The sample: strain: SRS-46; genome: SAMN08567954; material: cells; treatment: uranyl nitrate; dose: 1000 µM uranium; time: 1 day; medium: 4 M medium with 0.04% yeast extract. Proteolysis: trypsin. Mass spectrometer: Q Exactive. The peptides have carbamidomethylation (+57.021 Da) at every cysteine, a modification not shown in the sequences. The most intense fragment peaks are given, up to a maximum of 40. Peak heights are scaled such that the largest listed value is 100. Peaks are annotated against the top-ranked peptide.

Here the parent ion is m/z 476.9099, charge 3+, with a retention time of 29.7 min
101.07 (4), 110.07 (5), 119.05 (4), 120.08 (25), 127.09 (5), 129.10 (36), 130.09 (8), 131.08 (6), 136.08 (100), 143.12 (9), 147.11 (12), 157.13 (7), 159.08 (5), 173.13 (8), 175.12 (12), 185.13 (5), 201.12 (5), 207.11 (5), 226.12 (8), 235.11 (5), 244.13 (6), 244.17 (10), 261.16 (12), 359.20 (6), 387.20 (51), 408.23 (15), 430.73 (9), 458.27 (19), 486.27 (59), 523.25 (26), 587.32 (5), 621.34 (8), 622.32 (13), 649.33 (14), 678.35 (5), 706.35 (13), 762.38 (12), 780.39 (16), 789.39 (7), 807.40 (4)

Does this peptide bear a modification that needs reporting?
No modifications to list.

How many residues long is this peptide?
The peptide is 12 residues long.

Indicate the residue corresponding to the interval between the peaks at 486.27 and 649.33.
Measured gap 163.06 versus residue mass 163.06: a match to tyrosine (Y).

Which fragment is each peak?
120.08 imm F; 129.10 y1-H2O; 130.09 y1-NH3; 131.08 y2^2; 136.08 imm Y; 147.11 y1; 159.08 internal GT; 173.13 internal TV-CO; 201.12 internal TV; 244.13 y2-NH3; 261.16 y2; 359.20 a3; 387.20 b3; 408.23 y3; 458.27 a4; 486.27 b4; 523.25 y4; 621.34 a5; 622.32 y5; 649.33 b5; 706.35 b6; 762.38 y7-H2O; 780.39 y7; 789.39 b7-H2O; 807.40 b7

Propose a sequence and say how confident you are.
RTEVYGTVDFNK, probability 0.99